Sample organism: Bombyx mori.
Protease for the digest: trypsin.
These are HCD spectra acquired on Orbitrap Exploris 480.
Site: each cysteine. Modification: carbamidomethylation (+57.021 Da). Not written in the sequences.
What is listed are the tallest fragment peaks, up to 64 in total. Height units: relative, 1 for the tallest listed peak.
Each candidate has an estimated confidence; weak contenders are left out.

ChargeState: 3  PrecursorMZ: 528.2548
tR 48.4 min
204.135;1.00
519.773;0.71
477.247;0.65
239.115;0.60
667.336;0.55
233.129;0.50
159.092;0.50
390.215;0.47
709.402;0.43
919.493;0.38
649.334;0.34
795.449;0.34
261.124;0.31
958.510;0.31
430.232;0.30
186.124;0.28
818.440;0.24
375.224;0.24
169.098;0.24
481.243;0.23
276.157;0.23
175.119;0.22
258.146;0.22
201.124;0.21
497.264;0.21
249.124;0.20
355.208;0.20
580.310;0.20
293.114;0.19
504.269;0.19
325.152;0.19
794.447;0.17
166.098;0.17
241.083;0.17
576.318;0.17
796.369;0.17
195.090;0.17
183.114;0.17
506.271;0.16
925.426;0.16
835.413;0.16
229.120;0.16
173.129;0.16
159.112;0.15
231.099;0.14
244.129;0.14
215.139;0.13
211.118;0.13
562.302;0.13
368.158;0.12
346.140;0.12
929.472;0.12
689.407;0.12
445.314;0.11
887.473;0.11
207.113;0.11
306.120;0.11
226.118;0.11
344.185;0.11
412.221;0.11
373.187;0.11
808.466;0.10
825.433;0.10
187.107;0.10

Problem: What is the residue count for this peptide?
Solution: Its length is 13 residues.

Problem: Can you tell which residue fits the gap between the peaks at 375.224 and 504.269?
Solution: A gap of 129.045 fits glutamate (E), residue mass 129.043.

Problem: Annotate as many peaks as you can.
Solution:
226.118,b2-H2O
244.129,b2
258.146,y2-H2O
276.157,y2
375.224,y3
412.221,b4-H2O
430.232,b4
504.269,y4
649.334,y5-H2O
667.336,y5
796.369,y6
925.426,y7

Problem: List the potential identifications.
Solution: DKSVVEEEYEVEK [confident, 99%]

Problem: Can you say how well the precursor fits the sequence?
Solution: The computed m/z is 528.2543; the error is therefore +1.0 ppm.

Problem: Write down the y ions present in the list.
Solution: y2, y3, y4, y5, y6 and y7.

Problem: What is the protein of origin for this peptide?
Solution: Chromo domain-containing protein (101740470, U3U9V0), residues 74 to 86.

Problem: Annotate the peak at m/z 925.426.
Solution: m/z 925.426 is assigned as y7, that is, the last 7 residues (EEYEVEK), charge 1+.